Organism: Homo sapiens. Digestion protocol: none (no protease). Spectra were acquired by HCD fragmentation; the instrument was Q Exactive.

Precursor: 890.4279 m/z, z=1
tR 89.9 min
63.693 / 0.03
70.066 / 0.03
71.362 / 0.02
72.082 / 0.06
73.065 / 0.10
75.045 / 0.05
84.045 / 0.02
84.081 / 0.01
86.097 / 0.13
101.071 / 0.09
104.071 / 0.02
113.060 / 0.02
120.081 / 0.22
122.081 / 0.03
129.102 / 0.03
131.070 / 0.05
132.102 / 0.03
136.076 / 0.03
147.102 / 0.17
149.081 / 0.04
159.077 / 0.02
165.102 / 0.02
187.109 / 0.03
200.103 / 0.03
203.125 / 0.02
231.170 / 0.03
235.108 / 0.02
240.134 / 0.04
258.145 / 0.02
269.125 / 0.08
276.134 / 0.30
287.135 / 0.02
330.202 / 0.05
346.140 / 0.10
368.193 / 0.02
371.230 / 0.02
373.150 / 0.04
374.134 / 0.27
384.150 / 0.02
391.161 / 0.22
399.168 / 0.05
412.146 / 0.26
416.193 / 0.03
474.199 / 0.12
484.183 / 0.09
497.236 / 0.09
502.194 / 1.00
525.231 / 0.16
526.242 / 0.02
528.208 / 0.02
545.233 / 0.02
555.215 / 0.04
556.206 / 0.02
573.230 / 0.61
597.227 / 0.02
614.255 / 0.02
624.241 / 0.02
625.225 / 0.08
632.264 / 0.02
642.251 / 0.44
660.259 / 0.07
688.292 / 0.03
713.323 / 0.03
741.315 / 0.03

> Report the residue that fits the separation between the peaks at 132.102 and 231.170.
Gap: 99.068 | Match: valine (V) | Residue mass: 99.068

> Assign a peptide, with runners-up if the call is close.
[Gln->pyro-Glu]-QDFQASVL
How sure: high
Runners-up: -

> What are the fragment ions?
132.10,y_1
231.17,y_2
374.13,b_3
502.19,b_4
573.23,b_5
660.26,b_6
371.23,y_4-H2O
484.18,b_4-H2O
555.22,b_5-H2O
556.21,b_5-NH3
642.25,b_6-H2O
741.32,b_7-H2O
84.05,a_1
346.14,a_3
474.20,a_4
545.23,a_5
632.26,a_6
159.08,int(AS)
187.11,int(SV)
200.10,int(QA)
240.13,int(ASV-H2O)
258.15,int(ASV)
269.13,int(QAS-H2O)
276.13,int(FQ)
287.14,int(QAS)
391.16,int(DFQ)
72.08,imm V
86.10,imm L/I
101.07,imm Q
120.08,imm F

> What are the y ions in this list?
y1 and y2.

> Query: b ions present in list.
b3, b4, b5 and b6.